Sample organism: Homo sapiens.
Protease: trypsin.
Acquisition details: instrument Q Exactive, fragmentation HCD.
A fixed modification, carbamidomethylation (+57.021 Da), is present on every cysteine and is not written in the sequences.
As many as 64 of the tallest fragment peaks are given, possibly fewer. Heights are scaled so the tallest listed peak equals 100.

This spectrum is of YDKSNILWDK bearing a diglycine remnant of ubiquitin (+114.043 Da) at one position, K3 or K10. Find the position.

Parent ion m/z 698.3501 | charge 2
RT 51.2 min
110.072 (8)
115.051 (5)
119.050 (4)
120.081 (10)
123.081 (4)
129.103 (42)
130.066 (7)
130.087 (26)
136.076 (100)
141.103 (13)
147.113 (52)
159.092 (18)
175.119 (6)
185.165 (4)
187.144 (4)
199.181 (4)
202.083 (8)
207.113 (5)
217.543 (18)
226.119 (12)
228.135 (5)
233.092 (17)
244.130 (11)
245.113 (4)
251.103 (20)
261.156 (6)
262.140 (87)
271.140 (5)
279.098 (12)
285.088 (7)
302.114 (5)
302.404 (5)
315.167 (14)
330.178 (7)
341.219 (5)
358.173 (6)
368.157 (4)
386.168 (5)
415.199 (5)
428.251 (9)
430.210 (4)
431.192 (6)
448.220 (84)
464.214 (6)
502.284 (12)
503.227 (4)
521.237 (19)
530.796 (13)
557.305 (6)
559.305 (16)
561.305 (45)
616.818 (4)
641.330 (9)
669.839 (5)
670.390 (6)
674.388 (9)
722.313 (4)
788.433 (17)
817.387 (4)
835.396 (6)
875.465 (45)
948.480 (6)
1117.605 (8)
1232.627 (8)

The residue carrying it is K3: YDK(gg)SNILWDK. With the modification on K3 there is a fit to y1 at 147.113, y2 at 262.140 and y3 at 448.220; with it on K10 there is not.

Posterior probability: 0.99
Fragment matches:
mz,ion
129.103,y1-H2O
130.087,y1-NH3
136.076,immonium Y
147.113,y1
159.092,immonium W
202.083,internal SN
228.135,internal NI
244.130,y2-H2O
245.113,y2-NH3
251.103,a2
262.140,y2
279.098,b2
302.114,internal WD
315.167,internal SNI
330.178,internal K(gg)S
341.219,internal NIL
358.173,internal DK(gg)
415.199,internal LWD
428.251,internal SNIL
430.210,y3-H2O
431.192,y3-NH3
448.220,y3
503.227,b3-H2O
521.237,b3
557.305,internal K(gg)SNI
559.305,y8++
561.305,y4
616.818,y9++
674.388,y5
722.313,b5
788.433,y6
817.387,b6-H2O
835.396,b6
875.465,y7
948.480,b7
1117.605,y8
1232.627,y9